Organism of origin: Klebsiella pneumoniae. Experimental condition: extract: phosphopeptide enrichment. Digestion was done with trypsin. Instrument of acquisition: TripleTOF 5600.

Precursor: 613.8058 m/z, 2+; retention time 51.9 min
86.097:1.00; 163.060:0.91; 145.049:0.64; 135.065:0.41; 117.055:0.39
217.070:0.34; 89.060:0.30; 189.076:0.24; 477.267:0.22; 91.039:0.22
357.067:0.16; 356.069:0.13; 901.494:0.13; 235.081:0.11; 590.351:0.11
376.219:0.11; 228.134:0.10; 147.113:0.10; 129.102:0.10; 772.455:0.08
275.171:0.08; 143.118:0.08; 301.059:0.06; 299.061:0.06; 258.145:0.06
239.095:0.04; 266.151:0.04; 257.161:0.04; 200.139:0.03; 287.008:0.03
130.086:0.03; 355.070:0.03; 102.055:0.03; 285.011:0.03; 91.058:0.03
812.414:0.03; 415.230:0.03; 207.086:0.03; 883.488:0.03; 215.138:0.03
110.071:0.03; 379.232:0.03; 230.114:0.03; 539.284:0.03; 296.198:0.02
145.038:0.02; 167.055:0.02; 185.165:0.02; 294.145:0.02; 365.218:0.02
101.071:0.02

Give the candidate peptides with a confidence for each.
1. GGIES[Phospho]IITTQK (confidence 99%)

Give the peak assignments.
86.097 L/I immonium, 101.071 Q immonium, 102.055 E immonium, 129.102 y1-H2O, 130.086 y1-NH3, 147.113 y1, 200.139 a3, 228.134 b3, 257.161 y2-H2O, 258.145 y2-NH3, 275.171 y2, 376.219 y3, 477.267 y4, 539.284 b6-H3PO4, 590.351 y5, 772.455 y7-H3PO4, 901.494 y8-H3PO4

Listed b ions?
b3.